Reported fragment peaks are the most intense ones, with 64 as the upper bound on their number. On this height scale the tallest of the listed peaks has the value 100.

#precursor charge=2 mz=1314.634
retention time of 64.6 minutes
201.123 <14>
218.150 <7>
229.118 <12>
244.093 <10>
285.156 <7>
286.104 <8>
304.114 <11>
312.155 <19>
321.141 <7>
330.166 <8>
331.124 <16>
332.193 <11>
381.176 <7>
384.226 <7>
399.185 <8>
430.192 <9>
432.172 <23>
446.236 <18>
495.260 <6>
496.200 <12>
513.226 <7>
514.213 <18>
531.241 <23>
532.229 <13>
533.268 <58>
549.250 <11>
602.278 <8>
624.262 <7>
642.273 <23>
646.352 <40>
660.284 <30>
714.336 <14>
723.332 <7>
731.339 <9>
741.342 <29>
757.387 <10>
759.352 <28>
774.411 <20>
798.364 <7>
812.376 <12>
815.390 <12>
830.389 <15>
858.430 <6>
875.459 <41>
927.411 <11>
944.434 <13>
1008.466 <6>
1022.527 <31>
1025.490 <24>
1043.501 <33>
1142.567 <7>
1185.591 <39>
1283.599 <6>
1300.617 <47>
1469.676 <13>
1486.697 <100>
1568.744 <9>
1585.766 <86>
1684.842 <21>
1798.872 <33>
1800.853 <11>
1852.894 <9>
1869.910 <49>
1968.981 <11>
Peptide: EVTSDQVANVVWDYFTQLSNNAK, probability 99%
Monoisotopic mass: 2627.2504 Da | Share of listed intensity explained: 88% | Cleavages seen: 19 of 22 | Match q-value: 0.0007
Marked peaks: 201.12 is a2 | 218.15 is y2 | 229.12 is b2 | 244.09 is int(DQ) | 285.16 is int(VAN) | 286.10 is int(TSD-H2O) | 304.11 is int(TSD) | 312.16 is b3-H2O | 330.17 is b3 | 331.12 is int(SDQ) | 332.19 is y3 | 384.23 is int(VANV) | 399.19 is b4-H2O | 430.19 is int(SDQV) | 432.17 is int(TSDQ) | 446.24 is y4 | 514.21 is b5-H2O | 532.23 is b5 | 533.27 is y5 | 642.27 is b6-H2O | 646.35 is y6 | 660.28 is b6 | 741.34 is b7-H2O | 757.39 is y7-NH3 | 759.35 is b7 | 774.41 is y7 | 812.38 is b8-H2O | 830.39 is b8 | 858.43 is y8-NH3 | 875.46 is y8 | 927.41 is b9-NH3 | 944.43 is b9 | 1022.53 is y9 | 1025.49 is b10-H2O | 1043.50 is b10 | 1142.57 is b11 | 1185.59 is y10 | 1283.60 is y11-NH3 | 1300.62 is y11 | 1469.68 is y12-NH3 | 1486.70 is y12 | 1568.74 is y13-NH3 | 1585.77 is y13 | 1684.84 is y14 | 1798.87 is y15 | 1852.89 is y16-NH3 | 1869.91 is y16 | 1968.98 is y17

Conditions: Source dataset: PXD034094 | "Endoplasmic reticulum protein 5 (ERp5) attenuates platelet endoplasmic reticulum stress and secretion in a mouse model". Sample: Mus musculus. Conditions of this sample: genotype: wild type; material: platelet releasate; treatment: thrombin 0.5 U/ml; time: 5 min; sex: male. The protein sample was treated with trypsin for digestion. Recorded with HCD fragmentation (instrument: Q Exactive HF).